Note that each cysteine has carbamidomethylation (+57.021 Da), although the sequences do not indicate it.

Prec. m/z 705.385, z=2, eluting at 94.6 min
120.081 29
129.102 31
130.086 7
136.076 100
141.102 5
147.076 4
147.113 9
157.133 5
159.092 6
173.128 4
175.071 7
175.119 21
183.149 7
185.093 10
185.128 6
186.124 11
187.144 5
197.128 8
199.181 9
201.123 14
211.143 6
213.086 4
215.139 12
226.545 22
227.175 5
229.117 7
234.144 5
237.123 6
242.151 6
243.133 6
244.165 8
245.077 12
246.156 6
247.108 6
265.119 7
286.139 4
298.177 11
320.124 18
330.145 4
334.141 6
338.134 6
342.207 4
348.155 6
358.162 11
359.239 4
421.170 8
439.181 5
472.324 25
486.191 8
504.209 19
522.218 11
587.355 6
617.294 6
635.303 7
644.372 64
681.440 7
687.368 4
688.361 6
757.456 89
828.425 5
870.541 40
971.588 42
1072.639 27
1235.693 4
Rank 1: SSYTTIIGDILAR - 99%
Modified residues: none
Calculated monoisotopic mass: 1408.7562 Da
Matched intensity: 67%
Measured neutral mass: 1408.755 Da
Residues whose order the peaks leave open: none
Explained peaks: 136.076 Imm-Y, 147.076 a2, 157.133 internal LA-CO, 175.071 b2, 175.119 y1, 185.128 internal LA, 187.144 internal TI-CO, 197.128 internal TI-H2O, 199.181 internal II-CO, 201.123 internal DI-CO, 215.139 internal TI, 227.175 internal II, 229.117 internal DI, 237.123 internal YT-CO, 246.156 y2, 247.108 internal YT-H2O, 265.119 internal YT, 286.139 internal IGD, 320.124 b3-H2O, 338.134 b3, 359.239 y3, 421.170 b4-H2O, 439.181 b4, 472.324 y4, 522.218 b5-H2O, 587.355 y5, 635.303 b6-H2O, 644.372 y6, 757.456 y7, 870.541 y8, 971.588 y9, 1072.639 y10, 1235.693 y11

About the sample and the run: Source organism: Fervidobacterium pennivorans DSM 9078. Sample conditions: strain: DSM 9078; genome: CP003260. Digested with trypsin. Which instrument? Orbitrap Exploris 480.